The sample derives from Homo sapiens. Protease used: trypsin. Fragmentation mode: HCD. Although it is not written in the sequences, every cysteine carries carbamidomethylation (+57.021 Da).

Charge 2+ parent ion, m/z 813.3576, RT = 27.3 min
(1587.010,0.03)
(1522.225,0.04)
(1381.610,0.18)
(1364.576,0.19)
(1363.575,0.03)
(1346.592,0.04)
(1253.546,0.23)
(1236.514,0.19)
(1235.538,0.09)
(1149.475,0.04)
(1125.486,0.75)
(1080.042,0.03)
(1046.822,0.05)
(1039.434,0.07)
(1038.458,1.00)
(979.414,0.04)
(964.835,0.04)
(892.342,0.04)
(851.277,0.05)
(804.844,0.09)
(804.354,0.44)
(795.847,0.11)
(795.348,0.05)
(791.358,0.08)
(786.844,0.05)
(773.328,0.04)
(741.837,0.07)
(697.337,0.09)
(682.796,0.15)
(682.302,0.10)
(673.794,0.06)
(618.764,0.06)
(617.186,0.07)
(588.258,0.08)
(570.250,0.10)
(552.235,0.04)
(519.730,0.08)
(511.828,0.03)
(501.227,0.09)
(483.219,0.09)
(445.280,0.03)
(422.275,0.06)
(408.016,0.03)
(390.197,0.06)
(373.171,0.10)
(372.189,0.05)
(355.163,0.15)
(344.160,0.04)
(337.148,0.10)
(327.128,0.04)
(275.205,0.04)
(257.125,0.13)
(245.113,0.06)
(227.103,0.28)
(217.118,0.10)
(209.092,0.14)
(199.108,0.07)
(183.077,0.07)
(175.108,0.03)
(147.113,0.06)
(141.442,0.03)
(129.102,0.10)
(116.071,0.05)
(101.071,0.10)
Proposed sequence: (ac)-TTQQSPEDCDFKK [secure]
Formula: C67H104N18O27S
Precursor error: -2.0 ppm
Matched intensity: 78%
Backbone bonds with an ion: 9 of 12
Order taken from the database: P6-D8, C9-D10
Fragment assignments: {"101.071": "immonium Q", "116.071": "a1", "129.102": "y1-H2O", "147.113": "y1", "217.118": "a2", "227.103": "b2-H2O", "245.113": "b2", "257.125": "internal-QQ", "275.205": "y2", "355.163": "b3-H2O", "373.171": "b3", "422.275": "y3", "483.219": "b4-H2O", "501.227": "b4", "519.730": "y8++", "570.250": "b5-H2O", "588.258": "b5", "617.186": "internal-PEDCD", "618.764": "y10-NH3++", "682.302": "y11-H2O++", "682.796": "y11-NH3++", "697.337": "y5", "741.837": "y12++", "795.348": "y6-NH3", "804.354": "parent-H2O++", "804.844": "parent-NH3++", "1038.458": "y8", "1125.486": "y9", "1235.538": "y10-H2O", "1236.514": "y10-NH3", "1253.546": "y10", "1363.575": "y11-H2O", "1364.576": "y11-NH3", "1381.610": "y11"}